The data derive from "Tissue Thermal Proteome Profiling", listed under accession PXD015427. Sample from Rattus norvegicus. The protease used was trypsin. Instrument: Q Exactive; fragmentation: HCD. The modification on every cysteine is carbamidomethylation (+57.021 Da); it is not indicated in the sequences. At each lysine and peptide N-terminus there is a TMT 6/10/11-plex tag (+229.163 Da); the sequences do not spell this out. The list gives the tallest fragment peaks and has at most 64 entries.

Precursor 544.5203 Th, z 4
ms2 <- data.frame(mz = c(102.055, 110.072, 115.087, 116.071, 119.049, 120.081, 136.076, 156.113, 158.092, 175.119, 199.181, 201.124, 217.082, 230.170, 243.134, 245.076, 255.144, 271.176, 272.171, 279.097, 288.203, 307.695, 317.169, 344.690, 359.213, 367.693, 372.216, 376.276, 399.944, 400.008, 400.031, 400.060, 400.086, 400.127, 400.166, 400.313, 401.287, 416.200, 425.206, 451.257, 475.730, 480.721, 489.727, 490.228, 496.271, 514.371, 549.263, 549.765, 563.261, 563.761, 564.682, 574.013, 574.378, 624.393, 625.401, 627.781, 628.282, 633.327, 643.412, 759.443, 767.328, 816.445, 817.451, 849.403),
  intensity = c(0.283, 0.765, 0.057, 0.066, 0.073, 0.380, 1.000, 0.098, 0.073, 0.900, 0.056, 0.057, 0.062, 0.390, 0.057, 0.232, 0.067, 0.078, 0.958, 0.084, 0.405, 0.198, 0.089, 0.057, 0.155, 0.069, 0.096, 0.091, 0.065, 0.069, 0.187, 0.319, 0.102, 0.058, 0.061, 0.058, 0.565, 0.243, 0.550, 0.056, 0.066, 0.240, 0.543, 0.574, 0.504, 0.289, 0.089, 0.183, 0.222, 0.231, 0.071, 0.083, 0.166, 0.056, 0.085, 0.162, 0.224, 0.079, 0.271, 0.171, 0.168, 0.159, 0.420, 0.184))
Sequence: EHHTDEFEYDELILR (prob. 0.99)
Modified residues: only the fixed ones; Elemental formula: C94[13C]4H144N23[15N]O32; Monoisotopic mass: 2174.0483 Da; Precursor mass error: +1.7 ppm; Matched intensity: 69%; Bond coverage: 13 of 14; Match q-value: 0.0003; Stretches of unproven order: Y9-D10
Peaks accounted for:
175.12 → y1
288.20 → y2
401.29 → y3
514.37 → y4
643.41 → y5
359.21 → b1
496.27 → b2
633.33 → b3
317.17 → b3++
367.69 → b4++
849.40 → b5
425.21 → b5++
489.73 → b6++
563.26 → b7++
627.78 → b8++
158.09 → y1-NH3
271.18 → y2-NH3
625.40 → y5-H2O
416.20 → b5-H2O++
480.72 → b6-H2O++
217.08 → TD internal
243.13 → EL internal
245.08 → DE internal
279.10 → YD internal
102.06 → immonium E
110.07 → immonium H
120.08 → immonium F
136.08 → immonium Y
230.17 → cleaved tag
490.23 → b6++ isotope
563.76 → b7++ isotope
628.28 → b8++ isotope